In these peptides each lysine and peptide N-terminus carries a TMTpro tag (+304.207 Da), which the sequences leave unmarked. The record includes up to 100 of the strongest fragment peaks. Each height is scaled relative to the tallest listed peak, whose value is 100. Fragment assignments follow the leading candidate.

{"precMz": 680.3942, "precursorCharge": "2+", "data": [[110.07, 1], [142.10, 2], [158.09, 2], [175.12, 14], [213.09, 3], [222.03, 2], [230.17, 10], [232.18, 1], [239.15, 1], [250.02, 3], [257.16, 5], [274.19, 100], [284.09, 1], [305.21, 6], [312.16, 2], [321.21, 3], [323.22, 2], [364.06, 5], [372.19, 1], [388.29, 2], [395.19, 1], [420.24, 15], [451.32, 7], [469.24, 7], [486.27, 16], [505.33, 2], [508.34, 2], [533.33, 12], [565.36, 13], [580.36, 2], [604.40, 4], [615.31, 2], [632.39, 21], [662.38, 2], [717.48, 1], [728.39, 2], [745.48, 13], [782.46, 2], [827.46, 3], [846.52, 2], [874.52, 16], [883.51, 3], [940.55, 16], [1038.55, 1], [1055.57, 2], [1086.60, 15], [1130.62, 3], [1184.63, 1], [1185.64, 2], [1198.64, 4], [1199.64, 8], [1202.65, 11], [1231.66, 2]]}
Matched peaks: 274.19 y2, 632.39 b3, 940.55 y8, 486.27 y4, 874.52 b5, 1086.60 b7, 420.24 b1, 175.12 y1, 745.48 b4, 533.33 b2, 469.24 y4-NH3, 305.21 cleaved tag, 257.16 y2-NH3, 604.40 a3, 213.09 internal-PD, 827.46 y7, 728.39 y6, 846.52 a5, 312.16 internal-PDV, 615.31 y5, 158.09 y1-NH3, 505.33 a2, 372.19 y3-NH3, 717.48 a4
Plausible peptides:
1. DLVIEPDVR - secure
PTMs: only the fixed ones; Chemical formula: C54[13C]7H103N13[15N]2O19; Theoretical neutral mass: 1358.7730 Da; Observed mass: 1358.774 Da; Order taken from the database: P6-D7

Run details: Origin (species): Mus musculus. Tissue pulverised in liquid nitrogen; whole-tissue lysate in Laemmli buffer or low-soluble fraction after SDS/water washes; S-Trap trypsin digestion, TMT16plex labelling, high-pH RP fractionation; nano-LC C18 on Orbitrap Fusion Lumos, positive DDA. The proteins underwent trypsin digestion. Spectra were acquired on Orbitrap Fusion Lumos.